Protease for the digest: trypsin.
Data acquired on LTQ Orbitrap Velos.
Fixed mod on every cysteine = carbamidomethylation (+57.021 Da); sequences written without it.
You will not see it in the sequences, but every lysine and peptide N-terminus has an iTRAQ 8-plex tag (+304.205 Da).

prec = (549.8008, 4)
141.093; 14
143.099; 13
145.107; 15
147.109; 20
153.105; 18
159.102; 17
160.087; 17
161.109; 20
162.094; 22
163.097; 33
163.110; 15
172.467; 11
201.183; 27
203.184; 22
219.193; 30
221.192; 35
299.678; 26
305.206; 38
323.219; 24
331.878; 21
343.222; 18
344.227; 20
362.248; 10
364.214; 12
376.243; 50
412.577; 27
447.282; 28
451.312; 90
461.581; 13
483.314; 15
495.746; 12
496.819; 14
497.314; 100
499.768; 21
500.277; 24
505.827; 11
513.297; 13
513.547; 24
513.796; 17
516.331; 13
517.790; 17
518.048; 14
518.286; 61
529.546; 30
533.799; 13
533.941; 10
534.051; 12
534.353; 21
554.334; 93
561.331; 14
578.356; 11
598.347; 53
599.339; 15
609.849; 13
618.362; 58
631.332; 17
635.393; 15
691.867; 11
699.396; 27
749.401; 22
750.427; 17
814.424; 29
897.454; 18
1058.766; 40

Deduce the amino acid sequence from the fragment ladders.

The precursor ion at m/z 549.8008 carries charge 4+, so its neutral mass is 2195.174 Da.

y-ion ladder, read starting at the C-terminus, from H2O plus a proton (19.018):
y1 451.312: +432.294 = K(+304.21)
y2 598.347: +147.035 = M(+15.99)
y3 699.396: +101.049 = T
y4 814.424: +115.028 = D
The whole peptide (MH+) lies 1381.76 above the last y ion, matching a gap (residues unknown)

b series, read from the N-terminus, starting from a proton (1.007):
b1 376.243: +375.236 = A with the terminal +304.21
b2 447.282: +71.039 = A
b3 561.331: +114.049 = N

From b 561.331, y 814.424 and the neutral mass: 821.43 = a gap (residues unknown)

Partial sequence: AAN{821.43}DTM[+15.9949]K.

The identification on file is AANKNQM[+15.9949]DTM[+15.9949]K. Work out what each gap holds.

K[+304.2054]NQM[+15.9949] accounts for the 821.43 gap (calc. 821.437).
Peptide mass: 2195.181 Da (calculated).

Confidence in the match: high, 99%
Matched peaks:
  299.678 y2²⁺
  376.243 b1
  447.282 b2
  451.312 y1
  497.314 b4²⁺
  533.799 precursor-CH4SO⁴⁺
  534.051 precursor-CH4SO⁴⁺ iso1
  534.353 y2-CH4SO
  554.334 b5²⁺
  561.331 b3
  598.347 y2
  609.849 b6-NH3²⁺
  618.362 b6²⁺
  635.393 y3-CH4SO
  699.396 y3
  749.401 b8²⁺
  750.427 y4-CH4SO
  814.424 y4
  897.454 y5-CH4SO